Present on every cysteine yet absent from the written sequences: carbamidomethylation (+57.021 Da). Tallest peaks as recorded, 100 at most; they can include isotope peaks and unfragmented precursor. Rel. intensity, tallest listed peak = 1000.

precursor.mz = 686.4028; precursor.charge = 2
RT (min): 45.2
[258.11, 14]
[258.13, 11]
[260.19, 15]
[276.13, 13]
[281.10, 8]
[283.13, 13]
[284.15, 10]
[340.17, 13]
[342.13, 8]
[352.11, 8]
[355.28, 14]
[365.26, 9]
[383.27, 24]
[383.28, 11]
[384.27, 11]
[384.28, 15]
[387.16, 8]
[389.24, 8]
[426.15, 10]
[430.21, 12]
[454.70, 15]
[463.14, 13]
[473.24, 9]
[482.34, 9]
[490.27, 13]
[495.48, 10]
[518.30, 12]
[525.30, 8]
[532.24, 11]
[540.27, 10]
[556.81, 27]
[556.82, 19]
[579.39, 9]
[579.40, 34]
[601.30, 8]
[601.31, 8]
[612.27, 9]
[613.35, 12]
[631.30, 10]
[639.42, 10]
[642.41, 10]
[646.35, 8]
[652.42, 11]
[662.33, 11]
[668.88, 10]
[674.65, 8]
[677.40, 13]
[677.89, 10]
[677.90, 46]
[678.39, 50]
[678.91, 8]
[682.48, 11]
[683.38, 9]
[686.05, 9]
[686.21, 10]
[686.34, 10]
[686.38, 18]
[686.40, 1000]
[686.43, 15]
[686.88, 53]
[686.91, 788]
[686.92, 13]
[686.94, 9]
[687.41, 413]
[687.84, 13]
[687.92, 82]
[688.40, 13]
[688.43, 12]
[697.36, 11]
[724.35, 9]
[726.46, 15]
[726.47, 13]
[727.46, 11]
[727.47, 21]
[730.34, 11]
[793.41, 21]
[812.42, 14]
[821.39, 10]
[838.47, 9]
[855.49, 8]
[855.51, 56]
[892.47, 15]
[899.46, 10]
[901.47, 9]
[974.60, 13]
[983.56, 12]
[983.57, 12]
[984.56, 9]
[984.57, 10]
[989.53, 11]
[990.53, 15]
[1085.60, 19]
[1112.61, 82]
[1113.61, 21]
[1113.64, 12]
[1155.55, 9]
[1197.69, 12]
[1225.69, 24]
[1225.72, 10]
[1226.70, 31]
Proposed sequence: RLIPVFEQELK
Certainty: almost certain
Competing matches: none in contention
Modified residues: none
Theoretical neutral mass: 1370.7922 Da
Mass error: -0.8 ppm
Share of listed intensity explained: 75%
Backbone bonds with an ion: 8 of 10
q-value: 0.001
Specificity: one end was not made by the enzyme
Residues whose order the peaks leave open: R1-I3
Peak annotations: y2 260.19 | y3 389.24 | y5 646.35 | y6 793.41 | y7 892.47 | y8 989.53 | b3 383.28 | b5 579.40 | b6 726.46 | b7 855.51 | b8 983.57 | b9 1112.61 | b9++ 556.81 | b10 1225.69 | b10++ 613.35 | y9-NH3 1085.60 | y10-H2O 1197.69 | b3-H2O 365.26 | b7-NH3 838.47 | a3 355.28 | prec-H2O++ 677.40 | prec-NH3++ 677.89 | prec++ 686.40 | int. PVFE 473.24 | int. PVFEQ 601.30 | prec++ isotope 686.91 | prec++ 2nd isotope 687.41 | prec++ 3rd isotope 687.92 | b8 isotope 984.57 | b9 isotope 1113.61

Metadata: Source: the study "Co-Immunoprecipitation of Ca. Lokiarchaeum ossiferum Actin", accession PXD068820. In terms of species, the sample is from Candidatus Lokiarchaeum ossiferum. Experimental condition: material: formaldehyde-crosslinked cell lysate; treatment: IgG beads (control); extract: immunoprecipitation, on-bead digest. Digestion enzyme: trypsin. The instrument was timsTOF HT.